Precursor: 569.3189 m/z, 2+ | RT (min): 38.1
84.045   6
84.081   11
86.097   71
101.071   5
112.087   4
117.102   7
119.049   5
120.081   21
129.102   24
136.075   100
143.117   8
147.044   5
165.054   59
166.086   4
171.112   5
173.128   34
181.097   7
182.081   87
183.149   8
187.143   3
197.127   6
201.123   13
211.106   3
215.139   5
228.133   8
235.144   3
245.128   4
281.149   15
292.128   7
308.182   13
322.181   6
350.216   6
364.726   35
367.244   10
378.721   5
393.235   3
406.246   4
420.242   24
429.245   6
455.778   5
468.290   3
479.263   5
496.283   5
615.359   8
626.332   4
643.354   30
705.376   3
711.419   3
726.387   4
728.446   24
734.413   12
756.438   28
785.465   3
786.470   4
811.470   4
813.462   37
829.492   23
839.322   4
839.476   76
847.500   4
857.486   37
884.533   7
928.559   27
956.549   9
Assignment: PLREFLTVY - 99%
Chemical formula: C55H84N12O14
Calculated mass: 1136.6230 Da
Intensity explained: 70%
Bonds covered: 6 of 8
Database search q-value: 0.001
Taxon: Homo sapiens
Measured neutral mass: 1136.623 Da
Residues whose order the peaks leave open: P1-R3
Peak assignments: Imm-E-H2O (84.05); Imm-L/I (86.10); Imm-R-NH3 (112.09); Imm-F (120.08); Imm-Y (136.08); int(TV-CO) (173.13); y1+ (182.08); a2+ (183.15); int(LT-CO) (187.14); int(LT-H2O) (197.13); int(TV) (201.12); int(LT) (215.14); y2+ (281.15); b5++ (322.18); b3-NH3+ (350.22); b3+ (367.24); b6++ (378.72); b7-H2O++ (420.24); b7++ (429.25); a4+ (468.29); b4-NH3+ (479.26); b4+ (496.28); a5+ (615.36); b5-NH3+ (626.33); b5+ (643.35); a6+ (728.45); b6+ (756.44); a7+ (829.49); b7-H2O+ (839.48); b7+ (857.49); a8+ (928.56); b8+ (956.55)

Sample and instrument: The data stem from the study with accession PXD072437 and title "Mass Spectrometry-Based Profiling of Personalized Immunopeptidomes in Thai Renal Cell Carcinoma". Species sampled: Homo sapiens. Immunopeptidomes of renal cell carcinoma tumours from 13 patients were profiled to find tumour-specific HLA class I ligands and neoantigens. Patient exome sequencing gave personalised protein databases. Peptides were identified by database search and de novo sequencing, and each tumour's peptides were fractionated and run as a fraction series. Recorded for this sample: material: kidney tumour tissue; clinical group: renal cell carcinoma; extract: HLA class I immunopeptides (W6/32 immunoprecipitation); fraction: 6. The experiment did not involve protease digestion of the sample. Instrument | Q Exactive HF.